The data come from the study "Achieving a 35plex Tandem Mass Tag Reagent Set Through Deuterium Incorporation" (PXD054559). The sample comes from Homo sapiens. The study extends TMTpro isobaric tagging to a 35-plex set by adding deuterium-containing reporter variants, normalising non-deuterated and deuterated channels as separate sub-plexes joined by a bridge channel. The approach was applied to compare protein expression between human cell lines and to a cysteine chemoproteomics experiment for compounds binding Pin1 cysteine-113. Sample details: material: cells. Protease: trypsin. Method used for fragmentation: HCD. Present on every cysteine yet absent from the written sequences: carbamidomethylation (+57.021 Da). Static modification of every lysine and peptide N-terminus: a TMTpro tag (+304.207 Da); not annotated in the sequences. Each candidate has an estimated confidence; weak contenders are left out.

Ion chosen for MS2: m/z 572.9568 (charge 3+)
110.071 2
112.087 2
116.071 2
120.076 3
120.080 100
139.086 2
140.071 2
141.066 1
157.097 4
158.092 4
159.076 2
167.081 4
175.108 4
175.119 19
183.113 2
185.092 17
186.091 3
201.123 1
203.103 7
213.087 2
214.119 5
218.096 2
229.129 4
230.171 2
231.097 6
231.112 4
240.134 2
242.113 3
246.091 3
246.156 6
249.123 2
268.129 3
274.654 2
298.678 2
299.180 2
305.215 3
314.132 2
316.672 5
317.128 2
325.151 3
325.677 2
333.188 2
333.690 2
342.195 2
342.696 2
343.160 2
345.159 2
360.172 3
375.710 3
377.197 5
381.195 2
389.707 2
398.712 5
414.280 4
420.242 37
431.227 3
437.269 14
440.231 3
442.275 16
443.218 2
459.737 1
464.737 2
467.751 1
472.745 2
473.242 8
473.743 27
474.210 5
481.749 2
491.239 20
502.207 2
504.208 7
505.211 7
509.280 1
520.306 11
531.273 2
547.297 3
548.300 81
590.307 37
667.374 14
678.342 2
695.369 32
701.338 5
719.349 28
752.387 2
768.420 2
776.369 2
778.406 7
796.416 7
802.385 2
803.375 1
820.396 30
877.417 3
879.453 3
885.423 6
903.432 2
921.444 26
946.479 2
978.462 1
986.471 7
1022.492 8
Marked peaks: 112.087 = immonium R-NH3 | 120.080 = immonium F | 158.092 = y1-NH3 | 175.108 = internal-TT-CO | 175.119 = y1 | 185.092 = internal-TT-H2O | 203.103 = internal-TT | 213.087 = internal-TE-H2O | 214.119 = internal-VN | 218.096 = internal-NM-CO | 229.129 = y2-NH3 | 231.097 = internal-TE | 231.112 = internal-FT-H2O | 246.091 = internal-NM | 246.156 = y2 | 249.123 = internal-FT | 305.215 = whole tag | 317.128 = internal-NMA | 325.151 = internal-EVN-H2O | 343.160 = internal-EVN | 345.159 = internal-VNM | 377.197 = y3 | 420.242 = b1 | 474.210 = y4-NH3 | 491.239 = y4 | 520.306 = a2 | 531.273 = b2-NH3 | 548.300 = b2 | 590.307 = y5 | 667.374 = a3 | 678.342 = b3-NH3 | 695.369 = b3 | 701.338 = y6-H2O | 719.349 = y6 | 768.420 = a4 | 778.406 = b4-H2O | 796.416 = b4 | 802.385 = y7-H2O | 803.375 = y7-NH3 | 820.396 = y7 | 879.453 = b5-H2O | 903.432 = y8-H2O | 921.444 = y8 | 1022.492 = y9
What it could be:
* DQFTTTEVNMAR [99%]
Mods: only the fixed ones
Explained intensity: 73%
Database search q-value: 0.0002
Order taken from the database: none